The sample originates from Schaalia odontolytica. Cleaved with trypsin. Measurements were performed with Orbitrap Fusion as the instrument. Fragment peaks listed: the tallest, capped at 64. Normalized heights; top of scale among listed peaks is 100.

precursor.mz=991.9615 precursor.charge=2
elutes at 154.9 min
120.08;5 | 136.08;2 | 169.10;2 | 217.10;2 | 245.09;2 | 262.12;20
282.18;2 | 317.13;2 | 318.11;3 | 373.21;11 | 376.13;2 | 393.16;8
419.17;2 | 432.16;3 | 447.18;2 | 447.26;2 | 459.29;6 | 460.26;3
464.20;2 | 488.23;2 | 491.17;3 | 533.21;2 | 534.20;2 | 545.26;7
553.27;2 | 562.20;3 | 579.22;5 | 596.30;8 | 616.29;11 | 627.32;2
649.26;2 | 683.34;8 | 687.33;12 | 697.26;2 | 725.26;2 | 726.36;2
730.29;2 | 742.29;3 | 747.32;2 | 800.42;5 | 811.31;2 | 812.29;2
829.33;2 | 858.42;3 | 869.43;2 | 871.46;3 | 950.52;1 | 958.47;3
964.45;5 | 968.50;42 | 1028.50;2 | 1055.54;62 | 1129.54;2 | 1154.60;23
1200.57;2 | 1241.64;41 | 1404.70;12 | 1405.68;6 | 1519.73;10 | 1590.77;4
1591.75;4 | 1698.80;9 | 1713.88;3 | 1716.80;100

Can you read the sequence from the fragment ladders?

The precursor is at m/z 991.9615, its charge is 2+, and its neutral mass is 1981.908 Da.

Take water plus a proton (19.018) as the start and read the y series from the C-terminus:
y(n) 373.21: +354.19 = an unassigned stretch
y(n) 488.23: +115.02 = D
y(n) 545.26: +57.03 = G
y(n) 616.29: +71.03 = A
y(n) 687.33: +71.04 = A
y(n) 800.42: +113.09 = L/I
y(n) 871.46: +71.04 = A
y(n) 968.50: +97.04 = P
y(n) 1055.54: +87.04 = S
y(n) 1154.60: +99.06 = V
y(n) 1241.64: +87.04 = S
y(n) 1404.70: +163.06 = Y
y(n) 1519.73: +115.03 = D
y(n) 1590.77: +71.04 = A
From the last y ion to the intact peptide (MH+): 392.15 = an unassigned stretch

In the b series, reading runs from the N-terminus and begins at a proton (1.007):
b2 262.12: +261.11 = possibly F + N (order not shown)
b3 393.16: +131.04 = M
b4 464.20: +71.04 = A
b5 579.22: +115.02 = D
b6 742.29: +163.07 = Y
b7 829.33: +87.04 = S

Sequence with mass gaps: [gap 261.11]MADYSVSPALAAGD[gap 354.19]. I and L are not distinguished.

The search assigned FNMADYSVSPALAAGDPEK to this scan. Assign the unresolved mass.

The gap of 261.11 is FN, calculated 261.111.
The gap of 354.19 is PEK, calculated 354.190.
Peptide mass: 1981.909 Da (calculated).

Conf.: 0.99
Ion assignments:
mz,ion
120.08,Imm-F
136.08,Imm-Y
169.10,int PA
245.09,b2-NH3
262.12,b2
282.18,int PAL
317.13,int NMA
318.11,int MAD
373.21,y3
376.13,b3-NH3
393.16,b3
432.16,int NMAD
464.20,b4
488.23,y4
545.26,y5
562.20,b5-NH3
579.22,b5
616.29,y6
687.33,y7
725.26,b6-NH3
742.29,b6
800.42,y8
811.31,b7-H2O
812.29,b7-NH3
829.33,b7
871.46,y9
968.50,y10
1055.54,y11
1154.60,y12
1241.64,y13
1404.70,y14
1519.73,y15
1590.77,y16